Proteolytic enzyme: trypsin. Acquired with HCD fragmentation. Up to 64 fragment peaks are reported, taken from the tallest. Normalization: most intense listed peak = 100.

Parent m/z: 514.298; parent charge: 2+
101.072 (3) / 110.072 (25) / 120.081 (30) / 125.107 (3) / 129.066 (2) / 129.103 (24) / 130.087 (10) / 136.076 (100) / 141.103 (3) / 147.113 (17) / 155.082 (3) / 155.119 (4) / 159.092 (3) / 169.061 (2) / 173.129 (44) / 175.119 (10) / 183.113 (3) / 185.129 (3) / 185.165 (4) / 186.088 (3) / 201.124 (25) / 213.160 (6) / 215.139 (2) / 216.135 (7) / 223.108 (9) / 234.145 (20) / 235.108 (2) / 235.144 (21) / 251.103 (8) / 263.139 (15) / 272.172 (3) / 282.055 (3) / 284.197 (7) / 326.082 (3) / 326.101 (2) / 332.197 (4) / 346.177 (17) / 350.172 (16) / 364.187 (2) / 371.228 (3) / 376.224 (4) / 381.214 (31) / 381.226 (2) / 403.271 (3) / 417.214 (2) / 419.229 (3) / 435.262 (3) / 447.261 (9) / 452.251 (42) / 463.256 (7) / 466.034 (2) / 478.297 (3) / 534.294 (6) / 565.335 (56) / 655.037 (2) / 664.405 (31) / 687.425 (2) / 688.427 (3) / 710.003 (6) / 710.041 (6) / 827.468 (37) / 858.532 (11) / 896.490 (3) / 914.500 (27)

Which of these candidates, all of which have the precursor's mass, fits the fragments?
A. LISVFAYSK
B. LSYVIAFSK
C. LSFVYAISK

Option B: LSYVIAFSK.

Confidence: high
Labelled peaks: 147.113 is y1; 234.145 is y2; 381.214 is y3; 452.251 is y4; 565.335 is y5; 664.405 is y6; 827.468 is y7; 914.500 is y8; 201.124 is b2; 364.187 is b3; 463.256 is b4; 129.103 is y1-H2O; 130.087 is y1-NH3; 216.135 is y2-H2O; 896.490 is y8-H2O; 183.113 is b2-H2O; 346.177 is b3-H2O; 173.129 is a2; 435.262 is a4; 185.129 is int. IA; 185.165 is int. VI-CO; 213.160 is int. VI; 223.108 is int. SY-CO; 235.108 is int. FS; 235.144 is int. YV-CO; 251.103 is int. SY; 263.139 is int. YV; 284.197 is int. VIA; 332.197 is int. IAF; 350.172 is int. SYV; 376.224 is int. YVI; 419.229 is int. IAFS; 447.261 is int. YVIA; 120.081 is F immonium; 136.076 is Y immonium